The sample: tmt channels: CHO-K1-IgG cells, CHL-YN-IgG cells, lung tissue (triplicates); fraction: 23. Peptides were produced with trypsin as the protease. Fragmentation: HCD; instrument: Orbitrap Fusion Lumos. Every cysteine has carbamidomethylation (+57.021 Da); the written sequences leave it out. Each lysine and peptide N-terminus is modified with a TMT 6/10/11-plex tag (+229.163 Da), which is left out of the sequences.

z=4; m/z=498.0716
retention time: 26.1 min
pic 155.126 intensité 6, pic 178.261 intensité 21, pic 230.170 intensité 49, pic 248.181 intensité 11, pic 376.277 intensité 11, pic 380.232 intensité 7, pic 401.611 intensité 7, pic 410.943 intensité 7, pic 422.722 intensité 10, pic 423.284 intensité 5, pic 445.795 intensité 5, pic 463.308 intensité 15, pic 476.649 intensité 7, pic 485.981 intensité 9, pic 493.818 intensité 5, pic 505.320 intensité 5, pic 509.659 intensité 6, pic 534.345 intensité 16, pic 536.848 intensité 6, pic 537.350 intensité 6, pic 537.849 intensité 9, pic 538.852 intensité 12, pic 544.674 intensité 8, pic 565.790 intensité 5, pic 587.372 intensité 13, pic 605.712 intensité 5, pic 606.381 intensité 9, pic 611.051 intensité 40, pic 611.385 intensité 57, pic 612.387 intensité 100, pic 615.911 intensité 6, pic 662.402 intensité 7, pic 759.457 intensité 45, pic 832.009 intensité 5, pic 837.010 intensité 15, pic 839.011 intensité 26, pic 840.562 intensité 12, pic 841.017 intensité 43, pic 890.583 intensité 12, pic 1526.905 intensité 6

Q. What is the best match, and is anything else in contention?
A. GKGTAKPQASK
Reliability: confident
Runners-up: nothing close

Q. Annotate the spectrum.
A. {"230.170": "cleaved tag", "376.277": "y1", "380.232": "y5++", "410.943": "b6+++", "463.308": "y2", "485.981": "b8+++", "493.818": "prec-NH3++++", "509.659": "b9+++", "534.345": "y3", "587.372": "internal-KGTA", "615.911": "b6++", "662.402": "y4", "759.457": "y5"}

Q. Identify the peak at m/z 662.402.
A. The ion at m/z 662.402 is y4, corresponding to the last 4 residues (QASK), charge 1+.

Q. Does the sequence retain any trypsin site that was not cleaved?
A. Cleavage did not occur after K2; the total is 1.

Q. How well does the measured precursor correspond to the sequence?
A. The m/z calculates to 498.0711, so the error is +1.0 ppm.

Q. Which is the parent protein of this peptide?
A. Nucleolar and coiled-body phosphoprotein 1-like isoform 1 (H671_3g10210, A0A061I786), residues 560 to 570 (not unique: other genes encoding it, 2).